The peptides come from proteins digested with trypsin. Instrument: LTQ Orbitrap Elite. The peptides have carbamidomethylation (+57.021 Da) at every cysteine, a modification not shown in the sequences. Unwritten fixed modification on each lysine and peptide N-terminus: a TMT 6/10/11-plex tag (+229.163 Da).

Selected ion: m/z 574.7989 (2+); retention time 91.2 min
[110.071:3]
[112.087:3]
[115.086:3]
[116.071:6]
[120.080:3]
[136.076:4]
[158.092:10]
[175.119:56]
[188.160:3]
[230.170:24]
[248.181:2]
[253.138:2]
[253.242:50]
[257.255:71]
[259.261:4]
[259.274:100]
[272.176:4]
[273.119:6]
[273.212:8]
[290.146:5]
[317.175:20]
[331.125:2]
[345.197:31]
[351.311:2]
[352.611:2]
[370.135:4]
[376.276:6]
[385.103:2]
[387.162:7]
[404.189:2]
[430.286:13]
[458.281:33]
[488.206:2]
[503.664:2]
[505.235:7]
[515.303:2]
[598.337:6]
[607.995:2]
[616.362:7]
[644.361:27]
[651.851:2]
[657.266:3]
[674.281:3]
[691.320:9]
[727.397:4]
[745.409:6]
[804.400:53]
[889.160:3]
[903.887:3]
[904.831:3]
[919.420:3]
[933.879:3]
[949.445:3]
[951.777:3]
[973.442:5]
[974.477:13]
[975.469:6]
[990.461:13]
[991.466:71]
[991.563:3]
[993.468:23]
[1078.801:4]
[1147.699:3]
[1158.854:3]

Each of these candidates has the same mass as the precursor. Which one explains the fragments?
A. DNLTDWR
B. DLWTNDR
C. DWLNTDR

B: DLWTNDR. For the b and y ions, the match counts are 4 for A, 11 for B and 7 for C.

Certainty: near certain, 99%
Labelled peaks: y1 at 175.119 | y2 at 290.146 | y3 at 404.189 | y4 at 505.235 | y5 at 691.320 | y6 at 804.400 | b1 at 345.197 | b2 at 458.281 | b3 at 644.361 | b4 at 745.409 | b6 at 974.477 | y1-NH3 at 158.092 | y2-NH3 at 273.119 | y3-NH3 at 387.162 | y4-NH3 at 488.206 | b4-H2O at 727.397 | a2 at 430.286 | a3 at 616.362 | TND internal at 331.125 | R-NH3 immonium at 112.087 | whole tag at 230.170